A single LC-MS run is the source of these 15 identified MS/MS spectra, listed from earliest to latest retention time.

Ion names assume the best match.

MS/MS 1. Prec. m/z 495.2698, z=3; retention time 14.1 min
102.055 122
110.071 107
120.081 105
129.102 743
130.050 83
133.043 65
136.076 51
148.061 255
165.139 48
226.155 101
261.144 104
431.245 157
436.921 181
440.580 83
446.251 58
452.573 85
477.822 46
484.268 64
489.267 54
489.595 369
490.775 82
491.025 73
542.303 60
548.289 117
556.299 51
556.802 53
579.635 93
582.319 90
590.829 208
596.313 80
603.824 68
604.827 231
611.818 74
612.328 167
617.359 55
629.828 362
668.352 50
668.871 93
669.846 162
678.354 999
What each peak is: 148.061 y1 +E, 261.144 y2 +L, 629.828 y10^2, 678.354 y11^2 +P, 452.573 y11^3, 226.155 b2 +KP, 612.328 b10^2, 668.871 b11^2 +L, 130.050 y1-H2O, 669.846 y11-NH3^2, 603.824 b10-NH3^2, 489.267 precursor-H2O^3, 489.595 precursor-NH3^3, 102.055 imm E, 133.043 imm C(cam)
Peptide call: KPPKVQEKC[+57.0215]QLE
Certainty: highly likely, 90%
Stretches of unproven order: P3-Q10

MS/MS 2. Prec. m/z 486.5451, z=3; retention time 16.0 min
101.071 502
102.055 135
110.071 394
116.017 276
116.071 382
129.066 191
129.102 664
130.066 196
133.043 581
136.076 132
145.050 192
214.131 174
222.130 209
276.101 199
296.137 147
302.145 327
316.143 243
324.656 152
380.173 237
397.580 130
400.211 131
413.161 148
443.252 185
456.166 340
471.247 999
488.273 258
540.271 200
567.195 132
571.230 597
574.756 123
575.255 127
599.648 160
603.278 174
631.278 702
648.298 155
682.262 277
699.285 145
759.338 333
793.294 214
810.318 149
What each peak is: 116.071 y1 +P, 276.101 y2 +C[+57.0215], 413.161 y3 +H, 571.230 y5 +GT, 699.285 y6 +Q, 214.131 b2 +GR, 400.211 b3 +W, 471.247 b4 +A, 631.278 b5 +C[+57.0215], 316.143 b5^2, 759.338 b6 +Q, 380.173 b6^2, 682.262 y6-NH3, 810.318 y7-NH3, 443.252 a4, 296.137 GTH internal, 456.166 GTHC[+57.0215] internal, 101.071 imm Q, 110.071 imm H, 133.043 imm C(cam)
Peptide call: GRWAC[+57.0215]QQGTHC[+57.0215]P
Certainty: almost certain, 99%
Organism: Homo sapiens
Stretches of unproven order: G1-R2, G8-T9

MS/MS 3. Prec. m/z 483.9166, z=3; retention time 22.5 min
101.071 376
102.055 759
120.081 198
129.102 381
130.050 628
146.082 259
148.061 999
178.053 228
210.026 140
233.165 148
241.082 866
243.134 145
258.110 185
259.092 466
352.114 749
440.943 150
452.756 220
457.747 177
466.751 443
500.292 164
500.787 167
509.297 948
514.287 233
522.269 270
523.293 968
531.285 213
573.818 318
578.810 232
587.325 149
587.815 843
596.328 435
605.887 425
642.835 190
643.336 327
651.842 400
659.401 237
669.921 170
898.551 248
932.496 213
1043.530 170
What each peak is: 148.061 y1 +E, 659.401 b6, 932.496 b9 +SGE, 466.751 b9^2, 523.293 b10^2 +L, 587.815 b11^2 +E, 651.842 b12^2 +Q, 130.050 y1-H2O, 258.110 y2-H2O, 259.092 y2-NH3, 457.747 b9-H2O^2, 578.810 b11-H2O^2, 642.835 b12-H2O^2, 643.336 b12-NH3^2, 233.165 a2, 243.134 EL internal, 101.071 imm Q, 102.055 imm E, 120.081 imm F
Peptide call: LFRGGKSGELEQE
Certainty: highly likely, 90%
Organism: Homo sapiens
Stretches of unproven order: L1-K6, S7-E9

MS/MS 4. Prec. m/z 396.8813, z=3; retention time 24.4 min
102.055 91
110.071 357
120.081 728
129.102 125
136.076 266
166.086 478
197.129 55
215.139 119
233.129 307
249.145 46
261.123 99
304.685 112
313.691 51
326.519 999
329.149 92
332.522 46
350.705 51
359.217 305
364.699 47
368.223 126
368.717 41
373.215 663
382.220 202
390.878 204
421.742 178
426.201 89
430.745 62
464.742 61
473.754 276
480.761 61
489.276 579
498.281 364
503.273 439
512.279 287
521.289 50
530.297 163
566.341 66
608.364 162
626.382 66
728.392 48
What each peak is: 166.086 y1 +F, 329.149 y2 +Y, 426.201 y3 +P, 473.754 y7^2, 530.297 y8^2 +I, 626.382 b5, 313.691 b5^2, 382.220 b6^2 +H, 430.745 b7^2 +P, 512.279 b8^2 +Y, 608.364 b5-H2O, 304.685 b5-H2O^2, 373.215 b6-H2O^2, 421.742 b7-H2O^2, 503.273 b8-H2O^2, 102.055 a1, 215.139 a2, 390.878 precursor-H2O^3, 233.129 PY-CO internal, 261.123 PY internal, 110.071 imm H, 120.081 imm F, 136.076 imm Y
Peptide call: EIARRHPYF
Certainty: almost certain, 99%
Stretches of unproven order: A3-R5

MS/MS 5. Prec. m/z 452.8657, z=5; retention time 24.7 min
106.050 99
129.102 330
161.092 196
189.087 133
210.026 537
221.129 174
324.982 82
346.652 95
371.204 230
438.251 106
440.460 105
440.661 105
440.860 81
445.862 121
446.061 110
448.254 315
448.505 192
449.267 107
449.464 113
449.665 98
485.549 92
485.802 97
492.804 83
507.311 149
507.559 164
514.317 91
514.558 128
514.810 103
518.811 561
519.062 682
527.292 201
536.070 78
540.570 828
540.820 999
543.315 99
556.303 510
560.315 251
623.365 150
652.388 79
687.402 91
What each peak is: 106.050 y1 +S, 438.251 y8^2, 623.365 y11^2 +KIE, 189.087 b2 +TS, 161.092 a2, 449.267 precursor-H2O^5, 449.464 precursor-NH3^5, 449.665 precursor-NH3^5 13C
Peptide call: TSSSRAVVVKKIETRDGKLVS
Certainty: highly likely, 90%
Organism: Homo sapiens
Stretches of unproven order: T1-S2, S3-K10, K11-E13, T14-V20

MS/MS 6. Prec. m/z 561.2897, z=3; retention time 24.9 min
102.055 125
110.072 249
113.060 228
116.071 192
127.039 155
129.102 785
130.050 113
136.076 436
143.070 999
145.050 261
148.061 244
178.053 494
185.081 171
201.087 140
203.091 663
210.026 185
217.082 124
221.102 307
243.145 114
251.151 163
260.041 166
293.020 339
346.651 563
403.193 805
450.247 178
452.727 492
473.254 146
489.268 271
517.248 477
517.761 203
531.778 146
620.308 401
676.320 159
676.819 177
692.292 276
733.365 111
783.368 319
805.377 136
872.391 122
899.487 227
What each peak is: 148.061 y1 +E, 489.268 y4 +NKV, 620.308 y5 +M, 783.368 y6 +Y, 899.487 b8, 450.247 b8^2, 531.778 b9^2 +Y, 130.050 y1-H2O, 102.055 imm E, 136.076 imm Y
Peptide call: IKKDVDEAYMNKVE
Certainty: highly likely, 90%
Organism: Homo sapiens
Stretches of unproven order: I1-A8, N11-V13

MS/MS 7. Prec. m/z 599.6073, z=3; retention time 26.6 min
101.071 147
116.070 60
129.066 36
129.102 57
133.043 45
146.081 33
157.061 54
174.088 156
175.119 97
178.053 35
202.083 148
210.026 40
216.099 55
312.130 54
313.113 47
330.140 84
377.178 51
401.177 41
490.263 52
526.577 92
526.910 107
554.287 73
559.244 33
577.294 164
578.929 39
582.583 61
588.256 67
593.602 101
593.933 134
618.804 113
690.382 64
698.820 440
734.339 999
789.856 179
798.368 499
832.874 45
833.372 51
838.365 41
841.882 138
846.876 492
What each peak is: 175.119 y1 +R, 377.178 y3 +SD, 490.263 y4 +L, 577.294 y5 +S, 690.382 y6 +L, 554.287 y9^2 +RTC[+57.0215], 618.804 y10^2 +E, 698.820 y11^2 +C[+57.0215], 734.339 y12^2 +A, 798.368 y13^2 +Q, 841.882 y14^2 +S, 202.083 b2 +NS, 330.140 b3 +Q, 401.177 b4 +A, 789.856 y13-NH3^2, 832.874 y14-H2O^2, 312.130 b3-H2O, 313.113 b3-NH3, 174.088 a2, 593.602 precursor-H2O^3, 593.933 precursor-NH3^3, 216.099 SQ internal, 101.071 imm Q, 133.043 imm C(cam), 833.372 y14-H2O^2 13C
Peptide call: NSQAC[+57.0215]ERTC[+57.0215]LSLSDR
Certainty: almost certain, 99%
Organism: Homo sapiens
Stretches of unproven order: R7-C9, S13-D14

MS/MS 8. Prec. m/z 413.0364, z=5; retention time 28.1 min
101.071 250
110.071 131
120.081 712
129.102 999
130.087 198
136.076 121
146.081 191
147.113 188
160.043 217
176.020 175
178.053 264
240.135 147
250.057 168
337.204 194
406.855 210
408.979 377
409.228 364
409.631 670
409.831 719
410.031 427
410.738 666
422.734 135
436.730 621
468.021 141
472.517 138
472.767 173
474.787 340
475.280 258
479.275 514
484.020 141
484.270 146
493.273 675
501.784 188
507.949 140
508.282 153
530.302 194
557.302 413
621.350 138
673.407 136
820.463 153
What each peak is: 147.113 y1 +K, 673.407 y6, 337.204 y6^2, 820.463 y7 +F, 410.738 y7^2, 474.787 y8^2 +K, 436.730 b7^2, 493.273 b8^2 +I, 557.302 b9^2 +Q, 621.350 b10^2 +K, 129.102 y1-H2O, 130.087 y1-NH3, 530.302 y9-NH3^2, 484.270 b8-H2O^2, 101.071 a1, 409.631 precursor-NH3^5, 120.081 imm F, 409.831 precursor-NH3^5 13C, 410.031 precursor-NH3^5 13C2
Peptide call: QRLRC[+57.0215]ASIQKFGERALK
Certainty: highly likely, 90%
Organism: Bos taurus
Stretches of unproven order: Q1-S7, G12-L16

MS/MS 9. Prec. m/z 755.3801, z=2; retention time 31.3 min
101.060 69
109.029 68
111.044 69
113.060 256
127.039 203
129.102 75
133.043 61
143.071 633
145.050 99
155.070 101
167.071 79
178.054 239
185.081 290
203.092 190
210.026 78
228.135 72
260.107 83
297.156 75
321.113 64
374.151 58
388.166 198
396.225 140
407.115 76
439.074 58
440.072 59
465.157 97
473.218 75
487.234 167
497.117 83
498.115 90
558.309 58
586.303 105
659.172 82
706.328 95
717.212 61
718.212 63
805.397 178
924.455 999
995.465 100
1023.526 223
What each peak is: 924.455 y9, 1023.526 y10 +V, 228.135 b2 +LN, 388.166 b3 +C[+57.0215], 487.234 b4 +V, 586.303 b5 +V, 558.309 a5, 374.151 NC[+57.0215]V internal, 473.218 NC[+57.0215]VV internal, 133.043 imm C(cam)
Peptide call: LNC[+57.0215]VVPGQSHAQVT
Certainty: highly likely, 90%
Organism: Homo sapiens
Stretches of unproven order: L1-N2, P6-T14

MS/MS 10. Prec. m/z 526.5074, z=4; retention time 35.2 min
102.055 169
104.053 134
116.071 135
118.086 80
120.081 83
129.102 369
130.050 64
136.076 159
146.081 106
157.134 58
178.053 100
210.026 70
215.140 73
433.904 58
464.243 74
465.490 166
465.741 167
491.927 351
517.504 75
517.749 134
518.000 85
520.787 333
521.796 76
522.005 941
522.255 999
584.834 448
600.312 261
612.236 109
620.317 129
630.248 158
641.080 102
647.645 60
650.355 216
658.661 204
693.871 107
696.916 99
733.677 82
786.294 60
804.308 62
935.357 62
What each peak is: 464.243 y8^2, 520.787 y9^2 +L, 584.834 y10^2 +K, 650.355 y11^2 +M, 433.904 y11^3, 693.871 y12^2 +S, 491.927 y13^3 +S, 620.317 y16^3 +NRD, 465.490 y16^4, 658.661 y17^3 +D, 630.248 b5, 804.308 b7 +SS, 935.357 b8 +M, 612.236 b5-H2O, 102.055 a1, 522.005 precursor-H2O^4, 522.255 precursor-NH3^4, 104.053 imm M, 120.081 imm F, 136.076 imm Y, 465.741 y16^4 13C
Peptide call: EDNRDSSMKLSFRARAYG
Certainty: highly likely, 90%
Organism: Homo sapiens
Stretches of unproven order: N3-D5, S11-G18

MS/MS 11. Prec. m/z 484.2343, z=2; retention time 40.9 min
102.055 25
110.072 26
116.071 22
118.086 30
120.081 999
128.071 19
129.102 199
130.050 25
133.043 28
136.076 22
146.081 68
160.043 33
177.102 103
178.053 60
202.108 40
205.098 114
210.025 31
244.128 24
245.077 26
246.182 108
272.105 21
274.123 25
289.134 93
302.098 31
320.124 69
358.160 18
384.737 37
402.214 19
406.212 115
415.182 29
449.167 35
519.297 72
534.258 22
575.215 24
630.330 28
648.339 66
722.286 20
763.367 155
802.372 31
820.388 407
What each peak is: 118.086 y1 +V, 246.182 y2 +K, 406.212 y3 +C[+57.0215], 519.297 y4 +L, 648.339 y5 +E, 763.367 y6 +D, 820.388 y7 +G, 205.098 b2 +FG, 320.124 b3 +D, 449.167 b4 +E, 722.286 b6 +LC[+57.0215], 630.330 y5-H2O, 802.372 y7-H2O, 177.102 a2, 245.077 DE internal, 274.123 LC[+57.0215] internal, 289.134 C[+57.0215]K internal, 302.098 GDE internal, 358.160 DEL internal, 415.182 GDEL internal, 102.055 imm E, 120.081 imm F, 133.043 imm C(cam)
Peptide call: FGDELC[+57.0215]KV
Certainty: almost certain, 99%
Organism: Bos taurus
Stretches of unproven order: none

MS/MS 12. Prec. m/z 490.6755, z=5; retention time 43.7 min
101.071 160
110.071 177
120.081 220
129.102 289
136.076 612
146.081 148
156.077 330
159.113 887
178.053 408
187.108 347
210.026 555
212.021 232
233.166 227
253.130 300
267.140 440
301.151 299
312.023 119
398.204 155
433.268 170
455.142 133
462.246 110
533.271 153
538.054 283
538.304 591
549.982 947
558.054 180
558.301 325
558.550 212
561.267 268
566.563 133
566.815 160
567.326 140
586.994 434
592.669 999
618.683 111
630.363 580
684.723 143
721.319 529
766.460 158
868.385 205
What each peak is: 156.077 y1 +H, 253.130 y2 +P, 567.326 y5 +KSV, 766.460 y7 +AK, 433.268 y8^2 +V, 549.982 y15^3, 592.669 y16^3 +Q, 630.363 y17^3 +L, 684.723 y18^3 +Y, 187.108 b2 +SV, 301.151 b3 +N, 398.204 b4 +P, 561.267 b5 +Y, 159.113 a2, 533.271 a5, 101.071 imm Q, 110.071 imm H, 136.076 imm Y
Peptide call: SVNPYLQGQRLDNVVAKKSVPH
Certainty: almost certain, 99%
Organism: Homo sapiens
Stretches of unproven order: S1-V2, G8-V14, A16-K17, K18-V20

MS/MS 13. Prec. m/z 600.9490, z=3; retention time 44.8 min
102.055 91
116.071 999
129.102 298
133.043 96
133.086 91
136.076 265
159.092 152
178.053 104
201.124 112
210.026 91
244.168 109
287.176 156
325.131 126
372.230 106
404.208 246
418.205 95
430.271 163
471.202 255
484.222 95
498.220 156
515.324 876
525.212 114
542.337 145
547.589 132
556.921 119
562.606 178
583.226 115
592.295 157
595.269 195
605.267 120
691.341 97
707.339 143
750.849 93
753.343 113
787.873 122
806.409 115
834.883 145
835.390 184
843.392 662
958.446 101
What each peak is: 116.071 y1 +P, 707.339 y6, 806.409 y7 +V, 835.390 b6, 418.205 b6^2, 498.220 b7^2 +C[+57.0215], 605.267 b9^2 +VD, 750.849 b11^2 +KY, 843.392 b13^2 +GQ, 834.883 b13-NH3^2, 595.269 precursor-NH3^3, 133.043 imm C(cam), 136.076 imm Y, 159.092 imm W
Peptide call: KRGFC[+57.0215]WC[+57.0215]VDKYGQP
Certainty: highly likely, 90%
Organism: Homo sapiens
Stretches of unproven order: K1-W6, K10-Y11, G12-Q13

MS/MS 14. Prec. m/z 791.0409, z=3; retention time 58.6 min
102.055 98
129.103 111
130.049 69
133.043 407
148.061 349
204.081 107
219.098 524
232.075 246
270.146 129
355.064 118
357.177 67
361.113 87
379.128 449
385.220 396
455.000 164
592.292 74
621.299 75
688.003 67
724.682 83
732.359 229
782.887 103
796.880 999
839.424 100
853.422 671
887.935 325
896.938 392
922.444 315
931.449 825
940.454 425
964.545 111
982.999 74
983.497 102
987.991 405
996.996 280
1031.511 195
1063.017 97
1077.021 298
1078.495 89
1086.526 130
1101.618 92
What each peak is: 148.061 y1 +E, 219.098 y2 +A, 379.128 y3 +C[+57.0215], 385.220 b3 +RLD, 1101.618 b9, 732.359 b12^2 +C[+57.0215]SD, 796.880 b13^2 +E, 853.422 b14^2 +I, 896.938 b15^2 +S, 940.454 b16^2 +S, 996.996 b17^2 +L, 1077.021 b18^2 +C[+57.0215], 130.049 y1-H2O, 887.935 b15-H2O^2, 931.449 b16-H2O^2, 987.991 b17-H2O^2, 204.081 C[+57.0215]A-CO internal, 232.075 C[+57.0215]A internal, 102.055 imm E, 133.043 imm C(cam)
Peptide call: RLDPQLQLHC[+57.0215]SDEISSLC[+57.0215]AE
Certainty: almost certain, 99%
Organism: Homo sapiens
Stretches of unproven order: R1-D3, P4-H9, C10-D12

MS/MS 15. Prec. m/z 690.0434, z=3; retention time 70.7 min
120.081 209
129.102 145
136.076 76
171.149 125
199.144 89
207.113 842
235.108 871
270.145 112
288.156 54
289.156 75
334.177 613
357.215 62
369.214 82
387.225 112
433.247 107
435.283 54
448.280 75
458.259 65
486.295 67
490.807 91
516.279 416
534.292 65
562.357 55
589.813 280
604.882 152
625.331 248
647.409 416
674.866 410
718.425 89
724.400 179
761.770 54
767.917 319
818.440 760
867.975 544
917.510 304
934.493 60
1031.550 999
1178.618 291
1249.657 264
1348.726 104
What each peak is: 718.425 y6, 934.493 y8 +TD, 1031.550 y9 +P, 516.279 y9^2, 1178.618 y10 +F, 589.813 y10^2, 1249.657 y11 +A, 625.331 y11^2, 1348.726 y12 +V, 674.866 y12^2, 724.400 y13^2 +V, 767.917 y14^2 +S, 818.440 y15^2 +T, 867.975 y16^2 +V, 917.510 y17^2 +V, 235.108 b2 +SF, 334.177 b3 +V, 433.247 b4 +V, 534.292 b5 +T, 207.113 a2, 171.149 VV-CO internal, 199.144 VV internal, 270.145 VTS-H2O internal, 288.156 VTS internal, 357.215 SVVA internal, 387.225 VVTS internal, 120.081 imm F
Peptide call: SFVVTSVVAFPTDSKTVQR
Certainty: almost certain, 99%
Organism: Homo sapiens
Stretches of unproven order: S1-F2, T12-D13, S14-R19

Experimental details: In terms of species, the sample is from Homo sapiens. Recorded for this sample: genotype: wild type. Protease digestion: not performed. Data acquired on Orbitrap Exploris 480.